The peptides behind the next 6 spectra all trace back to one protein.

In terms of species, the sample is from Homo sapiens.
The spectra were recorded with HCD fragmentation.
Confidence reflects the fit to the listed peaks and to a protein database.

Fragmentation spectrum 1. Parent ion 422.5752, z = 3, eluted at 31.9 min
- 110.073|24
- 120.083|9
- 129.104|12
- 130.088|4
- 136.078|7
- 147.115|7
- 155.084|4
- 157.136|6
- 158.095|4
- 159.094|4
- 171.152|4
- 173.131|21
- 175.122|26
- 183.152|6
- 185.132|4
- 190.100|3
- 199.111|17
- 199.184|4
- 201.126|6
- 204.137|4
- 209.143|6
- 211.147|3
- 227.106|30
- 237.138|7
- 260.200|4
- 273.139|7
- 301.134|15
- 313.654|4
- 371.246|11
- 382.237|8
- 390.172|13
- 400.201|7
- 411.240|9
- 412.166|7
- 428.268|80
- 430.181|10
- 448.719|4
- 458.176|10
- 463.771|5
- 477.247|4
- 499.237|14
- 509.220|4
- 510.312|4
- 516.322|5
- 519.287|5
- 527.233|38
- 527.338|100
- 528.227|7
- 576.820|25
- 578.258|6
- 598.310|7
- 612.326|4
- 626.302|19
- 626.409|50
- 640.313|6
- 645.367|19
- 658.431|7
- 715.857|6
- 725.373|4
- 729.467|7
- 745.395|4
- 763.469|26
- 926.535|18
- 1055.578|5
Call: LPEYHVVGPVR (high, 99%)
Peak assignments:
y1	175.122
y3	371.246
y4	428.268
y5	527.338
y6	626.409
y7	763.469
y7 2+	382.237
y8	926.535
y8 2+	463.771
y9	1055.578
y10 2+	576.820
b2	211.147
b5	640.313
y1-NH3	158.095
y4-NH3	411.240
y5-NH3	510.312
y9-H2O 2+	519.287
a2	183.152
a5	612.326
internal GP	155.084
internal PE-CO	199.111
internal HV-CO	209.143
internal PE	227.106
internal HV	237.138
internal YH-CO	273.139
internal YH	301.134
internal PEY	390.172
internal YHV	400.201
internal EYH-H2O	412.166
internal EYH	430.181
internal PEYH	527.233
internal PEYHV	626.302
internal PEYHVV	725.373
immonium H	110.073
immonium Y	136.078

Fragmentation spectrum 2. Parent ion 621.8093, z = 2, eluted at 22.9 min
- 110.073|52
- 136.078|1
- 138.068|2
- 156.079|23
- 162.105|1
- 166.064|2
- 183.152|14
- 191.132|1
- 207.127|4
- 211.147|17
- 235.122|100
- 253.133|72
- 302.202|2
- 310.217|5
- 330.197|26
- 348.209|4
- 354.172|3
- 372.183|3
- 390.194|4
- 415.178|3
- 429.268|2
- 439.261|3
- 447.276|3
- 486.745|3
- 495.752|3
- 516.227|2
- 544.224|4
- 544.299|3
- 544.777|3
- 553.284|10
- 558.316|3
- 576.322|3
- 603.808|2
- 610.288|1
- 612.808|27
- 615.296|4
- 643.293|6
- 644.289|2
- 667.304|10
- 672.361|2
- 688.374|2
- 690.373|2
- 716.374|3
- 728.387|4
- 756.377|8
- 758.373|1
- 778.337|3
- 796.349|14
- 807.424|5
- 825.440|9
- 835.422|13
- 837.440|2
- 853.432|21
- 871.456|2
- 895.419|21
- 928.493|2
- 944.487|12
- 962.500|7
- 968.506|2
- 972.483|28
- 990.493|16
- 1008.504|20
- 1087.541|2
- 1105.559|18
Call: HPLVEGGYHPH (high, 99%)
Peak assignments:
y1	156.079
y2	253.133
y3	390.194
y5	610.288
y6	667.304
y7	796.349
y8	895.419
y9	1008.504
y10	1105.559
y10 2+	553.284
b2	235.122
b3	348.209
b4	447.276
b5	576.322
b7	690.373
b8	853.432
b9	990.493
b9 2+	495.752
b10	1087.541
y1-H2O	138.068
y3-H2O	372.183
y7-H2O	778.337
b3-H2O	330.197
b4-H2O	429.268
b5-H2O	558.316
b7-H2O	672.361
b8-H2O	835.422
b9-H2O	972.483
b9-H2O 2+	486.745
a2	207.127
a8	825.440
a9	962.500
p-H2O 2+	612.808
internal PL-CO	183.152
internal PL	211.147
internal PLV	310.217
internal GGYH	415.178
internal PLVE	439.261
immonium H	110.073
immonium Y	136.078

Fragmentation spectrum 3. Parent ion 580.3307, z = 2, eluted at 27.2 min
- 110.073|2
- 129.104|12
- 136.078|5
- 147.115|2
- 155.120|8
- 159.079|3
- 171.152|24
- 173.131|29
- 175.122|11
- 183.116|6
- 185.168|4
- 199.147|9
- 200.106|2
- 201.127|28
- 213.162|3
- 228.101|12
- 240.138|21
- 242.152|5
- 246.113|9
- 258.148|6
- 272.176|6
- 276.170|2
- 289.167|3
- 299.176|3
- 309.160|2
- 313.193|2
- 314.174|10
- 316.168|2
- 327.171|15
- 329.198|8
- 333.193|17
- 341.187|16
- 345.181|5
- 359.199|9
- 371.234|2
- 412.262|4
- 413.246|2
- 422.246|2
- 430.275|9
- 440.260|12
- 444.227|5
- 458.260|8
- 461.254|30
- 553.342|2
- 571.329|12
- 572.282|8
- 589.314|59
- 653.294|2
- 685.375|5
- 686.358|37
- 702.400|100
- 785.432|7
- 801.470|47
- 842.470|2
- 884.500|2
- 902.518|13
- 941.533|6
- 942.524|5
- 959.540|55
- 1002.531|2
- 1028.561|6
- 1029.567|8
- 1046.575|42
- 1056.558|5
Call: LSGTVLQQGTR (high, 99%)
Peak assignments:
y1	175.122
y2	276.170
y3	333.193
y4	461.254
y5	589.314
y6	702.400
y7	801.470
y8	902.518
y9	959.540
y10	1046.575
b2	201.127
b3	258.148
b4	359.199
b9	884.500
y3-NH3	316.168
y4-NH3	444.227
y5-NH3	572.282
y6-NH3	685.375
y9-H2O	941.533
y9-NH3	942.524
y10-H2O	1028.561
b2-H2O	183.116
b3-H2O	240.138
b4-H2O	341.187
b5-H2O	440.260
b6-H2O	553.342
a2	173.131
p-H2O 2+	571.329
internal GT	159.079
internal VL-CO	185.168
internal VL	213.162
internal SGT-H2O	228.101
internal LQ	242.152
internal SGT	246.113
internal SGTV	345.181
internal GTVL	371.234
y10-H2O isotope	1029.567

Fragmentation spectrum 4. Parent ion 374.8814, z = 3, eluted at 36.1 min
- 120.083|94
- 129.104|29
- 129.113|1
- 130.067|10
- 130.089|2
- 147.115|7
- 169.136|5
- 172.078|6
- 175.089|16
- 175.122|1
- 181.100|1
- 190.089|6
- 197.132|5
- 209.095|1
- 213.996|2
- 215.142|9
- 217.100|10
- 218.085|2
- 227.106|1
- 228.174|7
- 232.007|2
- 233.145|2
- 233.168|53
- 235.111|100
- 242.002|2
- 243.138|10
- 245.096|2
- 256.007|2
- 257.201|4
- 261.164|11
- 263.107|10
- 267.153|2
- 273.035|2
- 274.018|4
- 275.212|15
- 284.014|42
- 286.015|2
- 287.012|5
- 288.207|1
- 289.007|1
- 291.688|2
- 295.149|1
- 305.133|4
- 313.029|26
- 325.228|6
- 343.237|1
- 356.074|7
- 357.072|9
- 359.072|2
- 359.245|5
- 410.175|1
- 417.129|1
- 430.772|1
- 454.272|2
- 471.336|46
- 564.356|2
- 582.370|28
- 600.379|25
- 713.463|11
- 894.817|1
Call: DFFIEPVKK (high, 99%)
Peak assignments:
y1	147.115
y2	275.212
y4	471.336
y5	600.379
y6	713.463
y7 2+	430.772
b2	263.107
b3	410.175
y1-H2O	129.104
y1-NH3	130.089
y2-H2O	257.201
y5-H2O	582.370
y5-H2O 2+	291.688
b2-H2O	245.096
a2	235.111
internal PV-CO	169.136
internal PV	197.132
internal EP-H2O	209.095
internal IE-CO	215.142
internal EP	227.106
internal VK	228.174
internal FI-CO	233.168
internal IE	243.138
internal FI	261.164
internal FF-CO	267.153
internal FF	295.149
internal PVK	325.228
internal EPVK	454.272
immonium F	120.083

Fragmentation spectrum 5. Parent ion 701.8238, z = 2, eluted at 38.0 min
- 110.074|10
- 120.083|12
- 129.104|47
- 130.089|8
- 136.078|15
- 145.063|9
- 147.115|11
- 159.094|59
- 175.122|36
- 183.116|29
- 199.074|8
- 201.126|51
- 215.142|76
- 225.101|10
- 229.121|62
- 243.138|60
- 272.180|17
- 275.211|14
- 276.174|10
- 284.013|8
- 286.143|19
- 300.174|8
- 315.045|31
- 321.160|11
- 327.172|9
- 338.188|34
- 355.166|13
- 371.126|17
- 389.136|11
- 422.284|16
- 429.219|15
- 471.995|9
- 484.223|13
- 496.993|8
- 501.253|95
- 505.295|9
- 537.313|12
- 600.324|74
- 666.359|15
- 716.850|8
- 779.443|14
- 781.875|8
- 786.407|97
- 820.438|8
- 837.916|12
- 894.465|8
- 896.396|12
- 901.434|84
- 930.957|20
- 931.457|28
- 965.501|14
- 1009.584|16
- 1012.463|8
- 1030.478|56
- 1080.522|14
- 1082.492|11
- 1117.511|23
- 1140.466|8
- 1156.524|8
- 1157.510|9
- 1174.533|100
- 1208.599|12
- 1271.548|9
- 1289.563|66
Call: LDGSEDWVYYR (high, 99%)
Peak assignments:
y1	175.122
y2	338.188
y3	501.253
y4	600.324
y5	786.407
y6	901.434
y7	1030.478
y8	1117.511
y9	1174.533
y10	1289.563
b2	229.121
b3	286.143
y2-NH3	321.160
y3-NH3	484.223
y7-H2O	1012.463
y9-H2O	1156.524
y9-NH3	1157.510
y10-H2O	1271.548
b4-H2O	355.166
a2	201.126
internal GS	145.063
internal DGSE	389.136
immonium Y	136.078
immonium W	159.094

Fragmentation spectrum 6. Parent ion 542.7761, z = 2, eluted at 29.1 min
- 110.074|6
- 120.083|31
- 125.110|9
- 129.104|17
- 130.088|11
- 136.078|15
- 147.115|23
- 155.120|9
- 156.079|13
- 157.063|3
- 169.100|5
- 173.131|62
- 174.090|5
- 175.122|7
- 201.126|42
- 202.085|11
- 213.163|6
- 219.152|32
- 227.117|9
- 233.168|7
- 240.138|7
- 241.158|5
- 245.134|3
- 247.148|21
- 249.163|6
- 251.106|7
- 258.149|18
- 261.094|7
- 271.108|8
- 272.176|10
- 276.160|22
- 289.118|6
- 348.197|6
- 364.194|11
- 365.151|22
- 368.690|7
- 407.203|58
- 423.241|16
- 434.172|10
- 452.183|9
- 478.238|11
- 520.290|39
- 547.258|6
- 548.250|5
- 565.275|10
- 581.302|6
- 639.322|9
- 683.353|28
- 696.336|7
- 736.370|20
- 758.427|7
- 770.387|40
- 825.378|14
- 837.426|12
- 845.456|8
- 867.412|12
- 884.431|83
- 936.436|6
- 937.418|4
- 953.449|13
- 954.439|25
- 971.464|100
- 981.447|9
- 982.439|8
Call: LSNSYIMEK (high, 99%)
Peak assignments:
y1	147.115
y2	276.160
y3	407.203
y4	520.290
y5	683.353
y6	770.387
y7	884.431
y8	971.464
b2	201.126
b5	565.275
y1-H2O	129.104
y1-NH3	130.088
y2-H2O	258.149
y7-NH3	867.412
y8-H2O	953.449
y8-NH3	954.439
b5-H2O	547.258
a2	173.131
internal SN-CO	174.090
internal SN	202.085
internal IM	245.134
internal SY	251.106
internal ME	261.094
internal SNS-H2O	271.108
internal SNS	289.118
internal SYI	364.194
internal NSY	365.151
internal SNSY	452.183
internal NSYI	478.238
immonium Y	136.078

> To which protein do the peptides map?
A disintegrin and metalloproteinase with thrombospondin motifs 12 (ADAMTS12, P58397).